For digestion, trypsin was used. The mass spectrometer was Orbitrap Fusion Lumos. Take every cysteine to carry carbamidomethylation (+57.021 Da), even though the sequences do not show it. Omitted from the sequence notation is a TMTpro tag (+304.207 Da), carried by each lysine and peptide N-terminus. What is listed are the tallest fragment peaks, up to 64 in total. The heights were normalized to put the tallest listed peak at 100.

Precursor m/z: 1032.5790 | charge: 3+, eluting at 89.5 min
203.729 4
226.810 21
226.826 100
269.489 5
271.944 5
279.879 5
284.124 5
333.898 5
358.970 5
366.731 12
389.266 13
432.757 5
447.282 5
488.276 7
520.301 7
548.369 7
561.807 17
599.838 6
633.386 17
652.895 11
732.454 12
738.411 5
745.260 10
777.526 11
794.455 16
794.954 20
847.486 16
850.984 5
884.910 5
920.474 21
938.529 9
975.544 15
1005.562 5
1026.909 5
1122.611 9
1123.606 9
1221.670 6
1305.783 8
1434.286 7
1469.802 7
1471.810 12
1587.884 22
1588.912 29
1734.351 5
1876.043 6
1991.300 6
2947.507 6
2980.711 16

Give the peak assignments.
| m/z | ion |
|---|---|
| 284.124 | int(PAD) |
| 389.266 | y4^2 |
| 520.301 | b2 |
| 633.386 | b3 |
| 652.895 | y9^2 |
| 732.454 | b4 |
| 777.526 | y4 |
| 794.455 | y12^2 |
| 794.954 | y12^2 iso1 |
| 847.486 | b5 |
| 850.984 | y13^2 |
| 975.544 | b6 |
| 1026.909 | p-NH3^3 |
| 1122.611 | b7 |
| 1123.606 | b7 iso1 |
| 1221.670 | b8 |
| 1587.884 | y12 |

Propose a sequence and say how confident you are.
SQLVDQFVSSLPADIAVEDGIRK 99%

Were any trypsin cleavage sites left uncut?
1 missed, following R22.